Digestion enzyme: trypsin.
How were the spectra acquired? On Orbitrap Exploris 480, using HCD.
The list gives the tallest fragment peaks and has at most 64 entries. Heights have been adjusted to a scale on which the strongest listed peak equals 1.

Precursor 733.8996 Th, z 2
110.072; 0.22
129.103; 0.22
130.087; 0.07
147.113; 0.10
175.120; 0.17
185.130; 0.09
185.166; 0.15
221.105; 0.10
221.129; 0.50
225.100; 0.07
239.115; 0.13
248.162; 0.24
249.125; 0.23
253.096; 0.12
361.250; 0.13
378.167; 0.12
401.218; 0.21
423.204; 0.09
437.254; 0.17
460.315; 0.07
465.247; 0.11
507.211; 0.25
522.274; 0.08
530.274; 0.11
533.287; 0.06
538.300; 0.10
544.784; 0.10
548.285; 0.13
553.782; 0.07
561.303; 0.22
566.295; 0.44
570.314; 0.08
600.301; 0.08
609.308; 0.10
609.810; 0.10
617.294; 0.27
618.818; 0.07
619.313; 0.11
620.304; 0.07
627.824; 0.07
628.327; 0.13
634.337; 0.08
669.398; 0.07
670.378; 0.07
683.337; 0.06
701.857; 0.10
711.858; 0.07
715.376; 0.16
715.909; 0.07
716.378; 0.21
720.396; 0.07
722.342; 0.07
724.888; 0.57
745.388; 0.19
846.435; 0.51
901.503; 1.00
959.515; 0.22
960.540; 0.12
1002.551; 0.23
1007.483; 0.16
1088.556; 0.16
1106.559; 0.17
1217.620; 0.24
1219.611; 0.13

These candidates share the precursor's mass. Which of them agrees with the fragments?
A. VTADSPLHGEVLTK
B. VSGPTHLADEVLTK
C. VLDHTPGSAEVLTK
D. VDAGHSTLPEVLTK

Answer: C
Number of matched b and y ions: 8 for A, 8 for B, 13 for C and 8 for D.

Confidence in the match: 99%
What each peak is: 901.503 y9; 724.888 prec-H2O(2+); 566.295 b5; 248.162 y2; 1002.551 y10; 110.072 imm H; 561.303 y11-H2O(2+); 129.103 y1-H2O; 1106.559 b11; 437.254 a4; 1007.483 b10; 185.166 a2; 239.115 int(HT); 548.285 b5-H2O; 361.250 y3; 253.096 int(DH); 619.313 y12-NH3(2+); 465.247 b4; 538.300 a5; 221.105 int(HT-H2O); 147.113 y1; 570.314 y11(2+); 460.315 y4; 553.782 b11(2+); 618.818 y12-H2O(2+); 627.824 y12(2+); 225.100 int(DH-CO); 130.087 y1-NH3